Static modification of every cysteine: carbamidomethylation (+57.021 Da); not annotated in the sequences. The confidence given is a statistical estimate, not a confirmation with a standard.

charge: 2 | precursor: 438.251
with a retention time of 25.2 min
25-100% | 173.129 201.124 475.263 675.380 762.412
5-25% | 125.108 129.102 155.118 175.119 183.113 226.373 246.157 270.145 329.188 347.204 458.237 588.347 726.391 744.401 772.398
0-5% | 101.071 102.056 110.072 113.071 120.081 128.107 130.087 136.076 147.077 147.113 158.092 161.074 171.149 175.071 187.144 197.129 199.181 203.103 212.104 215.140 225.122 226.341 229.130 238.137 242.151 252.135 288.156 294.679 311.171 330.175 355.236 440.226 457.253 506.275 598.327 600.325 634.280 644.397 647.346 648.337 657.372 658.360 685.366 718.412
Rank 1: LSSLQTAR
Estimated probability: 99%
Elemental formula: C36H66N12O13
Calculated mass: 874.4872 Da
Organism: Homo sapiens
Peptide ends: one end was not made by the enzyme
Interpreted peaks: 101.071: imm Q, 147.077: int SS-CO, 158.092: y1-NH3, 173.129: a2, 175.071: int SS, 175.119: y1, 183.113: b2-H2O, 201.124: b2, 229.130: y2-NH3, 238.137: y4 2+, 242.151: int LQ, 246.157: y2, 270.145: b3-H2O, 288.156: b3, 294.679: y5 2+, 330.175: y3-NH3, 347.204: y3, 457.253: y4-H2O, 458.237: y4-NH3, 475.263: y4, 588.347: y5, 657.372: y6-H2O, 675.380: y6, 744.401: y7-H2O, 762.412: y7

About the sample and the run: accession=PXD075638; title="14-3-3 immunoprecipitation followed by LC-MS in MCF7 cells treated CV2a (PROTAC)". Sample organism: Homo sapiens. Sample details: strain: MCF7; material: cells; extract: pan-14-3-3 immunoprecipitation. Proteolytic enzyme: trypsin. Mass spectrometer Orbitrap Exploris 480, fragmentation HCD.